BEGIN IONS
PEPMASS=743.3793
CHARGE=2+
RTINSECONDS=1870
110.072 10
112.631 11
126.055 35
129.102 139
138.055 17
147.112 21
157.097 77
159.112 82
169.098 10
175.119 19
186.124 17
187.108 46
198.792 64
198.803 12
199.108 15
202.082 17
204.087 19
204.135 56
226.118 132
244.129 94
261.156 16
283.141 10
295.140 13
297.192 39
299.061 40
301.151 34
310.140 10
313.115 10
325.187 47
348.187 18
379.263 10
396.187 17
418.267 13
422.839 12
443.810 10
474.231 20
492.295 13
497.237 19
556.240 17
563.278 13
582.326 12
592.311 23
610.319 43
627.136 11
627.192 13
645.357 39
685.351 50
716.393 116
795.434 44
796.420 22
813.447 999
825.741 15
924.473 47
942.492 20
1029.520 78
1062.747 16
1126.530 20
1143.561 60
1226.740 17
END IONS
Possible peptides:
- GVSVNSEPPSNTIGK	0.99
Calculated mass: 1484.7471 Da | Matched intensity: 75% | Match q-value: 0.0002 | Taxon: Schistosoma mansoni | Stretches of unproven order: G1-V2, P9-N11, T12-I13
Peaks accounted for:
- 129.10: a2
- 147.11: y1
- 157.10: b2
- 186.12: y2-H2O
- 187.11: y2-NH3
- 202.08: internal NS
- 204.14: y2
- 226.12: b3-H2O
- 244.13: b3
- 283.14: internal SVN-H2O
- 301.15: internal SVN
- 325.19: b4-H2O
- 396.19: internal PPSN
- 418.27: y4
- 497.24: internal PPSNT
- 563.28: y11-H2O++
- 610.32: internal PPSNTI
- 716.39: y7
- 795.43: y8-H2O
- 796.42: y8-NH3
- 813.45: y8
- 924.47: y9-H2O
- 942.49: y9
- 1029.52: y10
- 1126.53: y11-NH3
- 1143.56: y11

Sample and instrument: Sample from Schistosoma mansoni. Sample conditions: material: esophageal fragment; time: adult, 45 days after mouse infection. Digestion was done with trypsin.